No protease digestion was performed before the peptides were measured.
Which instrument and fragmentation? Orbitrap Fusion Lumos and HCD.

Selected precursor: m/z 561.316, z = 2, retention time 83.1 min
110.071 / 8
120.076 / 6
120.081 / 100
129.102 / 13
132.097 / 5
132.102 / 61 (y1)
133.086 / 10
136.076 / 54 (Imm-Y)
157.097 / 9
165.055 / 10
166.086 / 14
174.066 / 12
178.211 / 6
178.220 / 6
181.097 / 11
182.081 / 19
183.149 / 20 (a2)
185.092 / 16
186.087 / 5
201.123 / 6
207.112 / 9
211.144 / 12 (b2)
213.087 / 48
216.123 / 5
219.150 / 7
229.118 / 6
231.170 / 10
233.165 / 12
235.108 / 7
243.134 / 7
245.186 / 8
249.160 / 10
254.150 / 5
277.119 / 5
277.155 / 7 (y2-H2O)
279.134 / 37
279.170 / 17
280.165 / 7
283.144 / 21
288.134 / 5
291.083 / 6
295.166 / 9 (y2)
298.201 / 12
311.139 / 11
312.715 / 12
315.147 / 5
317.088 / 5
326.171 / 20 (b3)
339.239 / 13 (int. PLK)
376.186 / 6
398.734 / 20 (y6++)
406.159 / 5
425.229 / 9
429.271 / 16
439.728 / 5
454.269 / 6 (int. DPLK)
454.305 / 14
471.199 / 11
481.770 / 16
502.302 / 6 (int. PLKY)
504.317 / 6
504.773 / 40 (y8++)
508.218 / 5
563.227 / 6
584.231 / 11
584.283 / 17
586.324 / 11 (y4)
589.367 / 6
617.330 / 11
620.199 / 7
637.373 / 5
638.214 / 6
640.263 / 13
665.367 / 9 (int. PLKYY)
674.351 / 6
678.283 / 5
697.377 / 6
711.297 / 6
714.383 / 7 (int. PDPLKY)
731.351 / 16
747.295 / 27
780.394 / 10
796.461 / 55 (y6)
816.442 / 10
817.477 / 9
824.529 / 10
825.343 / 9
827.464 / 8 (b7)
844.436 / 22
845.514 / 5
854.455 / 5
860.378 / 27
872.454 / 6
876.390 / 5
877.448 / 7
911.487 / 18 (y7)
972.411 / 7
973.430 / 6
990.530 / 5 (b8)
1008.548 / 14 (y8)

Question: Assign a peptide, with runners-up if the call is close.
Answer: LPDPLKYYL
Certainty: firm

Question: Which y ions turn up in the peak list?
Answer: y1, y2, y4, y6, y7 and y8.